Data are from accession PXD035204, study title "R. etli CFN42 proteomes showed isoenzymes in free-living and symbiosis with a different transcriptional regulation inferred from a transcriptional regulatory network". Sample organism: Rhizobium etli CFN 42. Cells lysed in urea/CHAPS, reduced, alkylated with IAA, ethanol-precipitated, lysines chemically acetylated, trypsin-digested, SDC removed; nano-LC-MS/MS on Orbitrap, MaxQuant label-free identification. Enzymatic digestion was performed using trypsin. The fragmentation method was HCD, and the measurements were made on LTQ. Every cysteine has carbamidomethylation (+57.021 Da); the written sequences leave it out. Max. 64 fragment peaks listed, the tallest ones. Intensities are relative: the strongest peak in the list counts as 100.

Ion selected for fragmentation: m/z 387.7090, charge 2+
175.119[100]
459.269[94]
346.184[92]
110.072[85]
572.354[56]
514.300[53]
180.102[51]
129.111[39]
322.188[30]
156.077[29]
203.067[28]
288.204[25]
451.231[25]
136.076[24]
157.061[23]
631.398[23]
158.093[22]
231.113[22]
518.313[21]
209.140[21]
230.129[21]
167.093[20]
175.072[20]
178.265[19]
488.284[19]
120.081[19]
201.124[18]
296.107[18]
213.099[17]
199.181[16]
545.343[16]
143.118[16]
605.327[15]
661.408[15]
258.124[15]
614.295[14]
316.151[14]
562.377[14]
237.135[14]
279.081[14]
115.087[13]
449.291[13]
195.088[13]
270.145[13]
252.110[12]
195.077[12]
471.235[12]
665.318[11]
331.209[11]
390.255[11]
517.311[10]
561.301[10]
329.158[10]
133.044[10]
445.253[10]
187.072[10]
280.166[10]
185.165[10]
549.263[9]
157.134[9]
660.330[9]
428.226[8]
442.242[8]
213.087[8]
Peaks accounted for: 175.119 -> y1 +R; 346.184 -> y3 +GN; 459.269 -> y4 +L; 572.354 -> y5 +L; 203.067 -> b2 +SD; 316.151 -> b3 +L; 158.093 -> y1-NH3; 329.158 -> y3-NH3; 442.242 -> y4-NH3; 175.072 -> a2
Candidates:
1. SDLLGNR	90%
Calculated mass: 773.4032 Da
Precursor mass error: +0.4 ppm
Matched intensity: 31%
Bonds covered: 4 of 6
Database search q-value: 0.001
Source protein: Molybdenum ABC transporter, substrate-binding protein (modA, Q2K2X2)
Location: 108-114